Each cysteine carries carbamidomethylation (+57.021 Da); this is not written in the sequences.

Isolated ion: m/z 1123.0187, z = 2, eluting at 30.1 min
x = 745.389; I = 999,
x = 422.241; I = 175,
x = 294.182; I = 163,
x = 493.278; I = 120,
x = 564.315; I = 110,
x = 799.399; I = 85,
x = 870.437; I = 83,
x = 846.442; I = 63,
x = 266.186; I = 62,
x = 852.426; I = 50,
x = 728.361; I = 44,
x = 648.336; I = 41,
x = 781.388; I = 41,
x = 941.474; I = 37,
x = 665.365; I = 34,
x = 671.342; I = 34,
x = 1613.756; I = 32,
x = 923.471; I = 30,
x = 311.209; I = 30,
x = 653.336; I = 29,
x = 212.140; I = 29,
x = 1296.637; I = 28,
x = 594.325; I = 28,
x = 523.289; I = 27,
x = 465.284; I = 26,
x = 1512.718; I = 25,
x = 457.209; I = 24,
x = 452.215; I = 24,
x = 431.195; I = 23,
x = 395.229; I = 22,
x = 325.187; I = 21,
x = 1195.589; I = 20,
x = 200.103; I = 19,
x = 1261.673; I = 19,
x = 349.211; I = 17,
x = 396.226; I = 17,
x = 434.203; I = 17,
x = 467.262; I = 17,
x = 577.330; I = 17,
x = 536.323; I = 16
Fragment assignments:
ion	m/z
y3 +TTK	349.211
y5 +EV	577.330
y11	1195.589
y12 +T	1296.637
y14 +SE	1512.718
y15 +T	1613.756
Sequences that fit:
- GSINMETSETTATDMVEVTTK	90%
PTMs: none
Molecular formula: C90H153N23O39S2
Theoretical neutral mass: 2244.0137 Da
Cleavages seen: 6 of 20
Order not fixed by the main ion series: G1-E6, S8-E9, T11-V16, E17-V18, T19-K21

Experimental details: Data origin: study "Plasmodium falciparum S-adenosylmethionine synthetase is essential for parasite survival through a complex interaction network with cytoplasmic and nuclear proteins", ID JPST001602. Experimental condition: organism: Plasmodium falciparum; strain: NF54; extract: streptavidin pull-down of biotinylated proteins; method: nanoLC-MS/MS Orbitrap Exploris 480 DDA positive mode. Peptides were generated by digestion with trypsin. How were the ions fragmented? By HCD.